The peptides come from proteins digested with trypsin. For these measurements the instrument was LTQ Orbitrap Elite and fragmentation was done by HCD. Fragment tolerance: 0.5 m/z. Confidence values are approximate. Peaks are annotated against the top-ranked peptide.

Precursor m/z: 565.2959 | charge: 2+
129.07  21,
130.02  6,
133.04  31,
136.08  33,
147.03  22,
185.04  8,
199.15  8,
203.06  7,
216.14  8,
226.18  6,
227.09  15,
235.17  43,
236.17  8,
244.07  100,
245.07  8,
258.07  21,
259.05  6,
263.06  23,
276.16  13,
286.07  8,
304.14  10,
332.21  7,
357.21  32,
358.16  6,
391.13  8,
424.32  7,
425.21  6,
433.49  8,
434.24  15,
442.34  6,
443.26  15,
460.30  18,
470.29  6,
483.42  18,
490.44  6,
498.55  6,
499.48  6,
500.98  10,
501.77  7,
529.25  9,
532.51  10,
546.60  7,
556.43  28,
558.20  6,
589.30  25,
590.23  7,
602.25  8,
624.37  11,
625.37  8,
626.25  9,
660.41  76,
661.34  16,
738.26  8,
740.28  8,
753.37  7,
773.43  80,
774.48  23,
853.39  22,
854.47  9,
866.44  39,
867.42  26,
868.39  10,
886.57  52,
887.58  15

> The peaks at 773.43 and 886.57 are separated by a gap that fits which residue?
gap=113.14; residue=leucine or isoleucine (L/I); residue mass=113.08

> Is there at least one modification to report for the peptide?
Modifications to report: none.

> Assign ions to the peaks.
- a2, 216.14
- b2-H2O, 226.18
- b2-NH3, 227.09
- b2, 244.07
- y2, 304.14
- b3, 357.21
- b3 13C, 358.16
- a4, 442.34
- b4, 470.29
- y4-NH3, 529.25
- precursor-H2O^2, 556.43
- y5, 660.41
- y5 13C, 661.34
- y6, 773.43
- y6 13C, 774.48
- y7, 886.57
- y7 13C, 887.58

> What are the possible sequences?
QDLLNLEER
Assignment confidence: 98%

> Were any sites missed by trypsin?
The peptide contains none.

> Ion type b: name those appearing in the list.
b2, b3 and b4.